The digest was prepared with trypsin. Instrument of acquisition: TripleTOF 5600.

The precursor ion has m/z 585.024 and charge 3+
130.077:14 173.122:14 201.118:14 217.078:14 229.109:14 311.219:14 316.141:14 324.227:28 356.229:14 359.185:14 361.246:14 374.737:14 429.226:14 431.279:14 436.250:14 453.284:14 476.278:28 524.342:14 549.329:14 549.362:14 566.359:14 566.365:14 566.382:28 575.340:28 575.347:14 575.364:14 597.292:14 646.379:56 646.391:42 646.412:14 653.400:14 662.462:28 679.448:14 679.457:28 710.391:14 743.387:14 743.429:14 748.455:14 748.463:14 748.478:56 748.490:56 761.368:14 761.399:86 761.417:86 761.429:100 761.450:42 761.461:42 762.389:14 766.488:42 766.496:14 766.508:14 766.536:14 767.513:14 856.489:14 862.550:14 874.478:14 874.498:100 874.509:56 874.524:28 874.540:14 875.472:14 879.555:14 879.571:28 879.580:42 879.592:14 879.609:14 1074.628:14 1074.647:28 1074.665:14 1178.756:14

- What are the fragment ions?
  361.246 y3 | 476.278 y4 | 575.340 y5 | 646.379 y6 | 761.399 y7 | 874.498 y8 | 453.284 b4 | 566.365 b5 | 679.448 b6 | 766.488 b7 | 879.571 b8 | 743.387 y7-H2O | 856.489 y8-H2O | 436.250 b4-NH3 | 549.329 b5-NH3 | 748.478 b7-H2O | 374.737 b7-H2O++ | 862.550 b8-NH3 | 431.279 b8-H2O++ | 324.227 internal PLL

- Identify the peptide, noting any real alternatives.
  1. KNPLLISILDAVDTLK | 0.99

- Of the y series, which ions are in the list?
  y3, y4, y5, y6, y7 and y8.